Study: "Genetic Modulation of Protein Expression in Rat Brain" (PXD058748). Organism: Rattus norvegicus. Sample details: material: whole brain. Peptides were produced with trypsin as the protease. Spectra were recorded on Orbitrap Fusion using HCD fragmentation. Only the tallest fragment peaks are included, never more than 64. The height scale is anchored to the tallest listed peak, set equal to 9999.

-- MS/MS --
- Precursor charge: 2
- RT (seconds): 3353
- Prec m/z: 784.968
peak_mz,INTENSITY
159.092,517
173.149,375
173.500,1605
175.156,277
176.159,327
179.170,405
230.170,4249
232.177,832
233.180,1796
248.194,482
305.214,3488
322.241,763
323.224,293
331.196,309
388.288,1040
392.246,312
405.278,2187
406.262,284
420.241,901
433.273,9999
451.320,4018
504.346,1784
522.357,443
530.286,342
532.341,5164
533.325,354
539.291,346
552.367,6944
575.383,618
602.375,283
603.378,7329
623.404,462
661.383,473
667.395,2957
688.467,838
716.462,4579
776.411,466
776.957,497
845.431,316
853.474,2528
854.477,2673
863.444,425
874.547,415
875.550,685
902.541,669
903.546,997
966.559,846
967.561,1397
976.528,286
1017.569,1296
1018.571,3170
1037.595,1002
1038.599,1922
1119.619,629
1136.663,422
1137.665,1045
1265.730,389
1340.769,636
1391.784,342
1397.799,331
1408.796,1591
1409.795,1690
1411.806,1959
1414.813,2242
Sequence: [TMTpro]-QVALWDTK[TMTpro]
Confidence: 99%
PTMs: a TMTpro tag on the N-terminus and a TMTpro tag on K8
Theoretical neutral mass: 1567.9219 Da
Cleavages seen: 7 of 7
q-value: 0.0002
Organism: Rattus norvegicus
Neutral mass: 1567.921 Da
Stretches of unproven order: none
What each peak is: y1 451.320 | y2 552.367 | y3 667.395 | y4 853.474 | y5 966.559 | y6 1037.595 | y7 1136.663 | b1 433.273 | b2 532.341 | b3 603.378 | b4 716.462 | b5 902.541 | b6 1017.569 | a1 405.278 | a2 504.346 | a3 575.383 | a4 688.467 | a5 874.547 | imm W 159.092 | intact tag 305.214 | y4 M+1 854.477